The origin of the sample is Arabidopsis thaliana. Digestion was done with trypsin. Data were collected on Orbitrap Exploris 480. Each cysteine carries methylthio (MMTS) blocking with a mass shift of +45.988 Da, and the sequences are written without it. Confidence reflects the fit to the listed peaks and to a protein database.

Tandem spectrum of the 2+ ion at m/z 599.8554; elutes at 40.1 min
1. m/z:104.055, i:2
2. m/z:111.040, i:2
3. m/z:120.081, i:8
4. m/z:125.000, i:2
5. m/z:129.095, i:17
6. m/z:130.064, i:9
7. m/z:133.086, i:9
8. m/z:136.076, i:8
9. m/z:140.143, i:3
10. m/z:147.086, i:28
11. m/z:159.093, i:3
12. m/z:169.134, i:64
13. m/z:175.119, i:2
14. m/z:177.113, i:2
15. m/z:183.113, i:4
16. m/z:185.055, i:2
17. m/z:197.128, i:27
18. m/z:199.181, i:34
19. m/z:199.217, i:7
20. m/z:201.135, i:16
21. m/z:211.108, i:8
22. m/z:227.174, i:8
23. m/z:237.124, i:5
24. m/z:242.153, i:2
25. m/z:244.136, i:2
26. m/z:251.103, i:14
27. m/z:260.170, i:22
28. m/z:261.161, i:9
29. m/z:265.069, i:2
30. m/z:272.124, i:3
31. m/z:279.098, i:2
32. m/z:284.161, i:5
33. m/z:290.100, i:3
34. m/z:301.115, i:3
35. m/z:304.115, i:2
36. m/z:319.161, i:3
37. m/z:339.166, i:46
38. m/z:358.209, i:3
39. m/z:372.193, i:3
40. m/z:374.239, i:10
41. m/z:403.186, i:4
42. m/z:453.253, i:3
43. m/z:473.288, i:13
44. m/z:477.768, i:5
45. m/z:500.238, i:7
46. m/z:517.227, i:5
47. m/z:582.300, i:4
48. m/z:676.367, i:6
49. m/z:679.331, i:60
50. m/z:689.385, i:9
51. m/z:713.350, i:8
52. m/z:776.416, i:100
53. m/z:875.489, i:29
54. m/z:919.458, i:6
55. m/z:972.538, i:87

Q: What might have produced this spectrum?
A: {"IIPVSTDVNIK": "95%"}

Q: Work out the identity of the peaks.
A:
a2 199.18
b2 227.17
int PVS 284.16
int STD 304.12
y3 374.24
int VSTD 403.19
y9-H2O 2+ 477.77
int PVSTD 500.24
y6 689.39
y7 776.42
y8 875.49
y9 972.54

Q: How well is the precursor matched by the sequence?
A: Calc. m/z 599.8557, error -0.5 ppm.

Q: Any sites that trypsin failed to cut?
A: The peptide contains none.

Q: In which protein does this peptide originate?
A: Uncharacterized protein (C24_LOCUS1838, A0A5S9UXX1), residues 93 to 103 (not unique: other genes encoding it, 1).

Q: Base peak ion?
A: mz=776.416; ion=y7; description=the last 7 residues (STDVNIK), charge 1+